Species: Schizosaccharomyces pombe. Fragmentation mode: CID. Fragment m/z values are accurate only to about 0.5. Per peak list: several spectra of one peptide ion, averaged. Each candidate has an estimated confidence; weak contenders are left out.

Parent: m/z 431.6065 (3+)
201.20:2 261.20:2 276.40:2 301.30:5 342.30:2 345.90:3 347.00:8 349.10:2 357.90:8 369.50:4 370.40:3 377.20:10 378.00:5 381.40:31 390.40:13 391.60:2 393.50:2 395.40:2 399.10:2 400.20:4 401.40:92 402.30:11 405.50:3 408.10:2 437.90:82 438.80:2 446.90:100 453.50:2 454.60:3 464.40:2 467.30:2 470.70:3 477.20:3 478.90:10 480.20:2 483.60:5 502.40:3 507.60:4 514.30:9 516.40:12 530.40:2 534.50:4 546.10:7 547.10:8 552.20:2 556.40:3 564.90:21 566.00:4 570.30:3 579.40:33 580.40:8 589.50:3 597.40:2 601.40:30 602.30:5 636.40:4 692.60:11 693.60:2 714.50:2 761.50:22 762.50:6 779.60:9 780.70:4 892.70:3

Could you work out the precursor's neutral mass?
Evaluating 3 × (m/z − 1.00728) gives 1291.798 Da.

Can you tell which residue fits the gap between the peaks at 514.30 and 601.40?
gap=87.10; residue=serine (S); residue mass=87.03

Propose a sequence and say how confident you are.
RVLPIISIPER
Conf.: 0.99

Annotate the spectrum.
  301.30 y5^2
  347.00 b6^2
  357.90 y6^2
  381.40 b7-H2O^2
  390.40 b7^2
  401.40 y3
  402.30 y3+i
  437.90 b8-H2O^2
  446.90 b8^2
  514.30 y4
  579.40 b5
  580.40 b5+i
  601.40 y5
  602.30 y5+i
  692.60 b6
  693.60 b6+i
  714.50 y6
  761.50 b7-H2O
  762.50 b7-H2O+i
  779.60 b7
  780.70 b7+i
  892.70 b8

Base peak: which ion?
The m/z 446.90 peak is b8^2, meaning the first 8 residues (RVLPIISI), charge 2+.

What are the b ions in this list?
b5, b6, b7 and b8.